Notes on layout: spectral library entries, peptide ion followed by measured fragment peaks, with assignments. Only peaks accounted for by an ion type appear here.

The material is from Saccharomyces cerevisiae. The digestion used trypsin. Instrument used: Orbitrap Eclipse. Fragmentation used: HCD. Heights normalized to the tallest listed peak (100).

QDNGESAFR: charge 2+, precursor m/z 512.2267
175.118 22% (y1)
226.083 10% (b2-H2O)
227.065 15% (b2-NH3)
244.093 11% (b2)
322.186 29% (y2)
341.107 15% (b3-NH3)
393.223 32% (y3)
398.129 17% (b4-NH3)
480.255 84% (y4)
503.222 100% (precursor-H2O++)
591.284 7% (y5-H2O)
609.300 14% (y5)
666.319 41% (y6)
763.333 6% (y7-NH3)
780.362 54% (y7)
895.387 17% (y8)
Confidence: 99%